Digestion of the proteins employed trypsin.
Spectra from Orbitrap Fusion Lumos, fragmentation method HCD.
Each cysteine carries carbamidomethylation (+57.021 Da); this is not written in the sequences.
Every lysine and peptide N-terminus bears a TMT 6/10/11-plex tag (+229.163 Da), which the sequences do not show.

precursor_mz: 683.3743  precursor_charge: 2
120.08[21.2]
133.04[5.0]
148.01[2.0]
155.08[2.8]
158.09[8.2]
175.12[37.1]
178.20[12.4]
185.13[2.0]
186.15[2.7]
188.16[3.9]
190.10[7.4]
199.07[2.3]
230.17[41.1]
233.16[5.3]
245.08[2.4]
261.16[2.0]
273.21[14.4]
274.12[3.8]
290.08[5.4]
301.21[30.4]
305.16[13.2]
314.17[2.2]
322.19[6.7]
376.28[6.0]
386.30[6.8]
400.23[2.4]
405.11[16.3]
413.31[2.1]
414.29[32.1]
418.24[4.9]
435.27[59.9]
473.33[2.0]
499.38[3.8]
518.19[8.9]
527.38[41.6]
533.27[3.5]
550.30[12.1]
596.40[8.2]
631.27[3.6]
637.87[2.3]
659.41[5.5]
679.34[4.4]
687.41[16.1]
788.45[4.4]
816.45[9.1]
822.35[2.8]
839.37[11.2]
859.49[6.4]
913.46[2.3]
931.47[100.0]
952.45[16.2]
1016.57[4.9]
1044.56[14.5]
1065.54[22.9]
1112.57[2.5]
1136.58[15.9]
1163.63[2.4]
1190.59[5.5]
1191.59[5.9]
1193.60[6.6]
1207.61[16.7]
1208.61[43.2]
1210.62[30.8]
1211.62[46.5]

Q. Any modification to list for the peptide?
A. Nope.

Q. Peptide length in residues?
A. Residue count: 9.

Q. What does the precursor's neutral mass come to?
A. 1364.734 Da [(m/z − 1.00728) × 2].

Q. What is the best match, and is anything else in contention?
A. ALLCEDLFR 99%

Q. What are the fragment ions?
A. 120.08 is imm F; 133.04 is imm C(cam); 158.09 is y1-NH3; 175.12 is y1; 230.17 is intact tag; 233.16 is int. LF-CO; 245.08 is int. ED; 261.16 is int. LF; 273.21 is a1; 274.12 is int. LC; 290.08 is int. CE; 301.21 is b1; 305.16 is y2-NH3; 322.19 is y2; 386.30 is a2; 405.11 is int. CED; 414.29 is b2; 418.24 is y3-NH3; 435.27 is y3; 499.38 is a3; 518.19 is int. LCED; 527.38 is b3; 533.27 is y8++; 550.30 is y4; 659.41 is a4; 679.34 is y5; 687.41 is b4; 788.45 is a5; 816.45 is b5; 822.35 is y6-NH3; 839.37 is y6; 913.46 is b6-H2O; 931.47 is b6; 952.45 is y7; 1016.57 is a7; 1044.56 is b7; 1065.54 is y8

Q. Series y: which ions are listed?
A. y1, y2, y3, y4, y5, y6, y7 and y8.

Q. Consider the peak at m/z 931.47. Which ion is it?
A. Peak at m/z 931.47, assigned b6: the first 6 residues (ALLCED), charge 1+.

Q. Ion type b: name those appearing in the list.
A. b1, b2, b3, b4, b5, b6 and b7.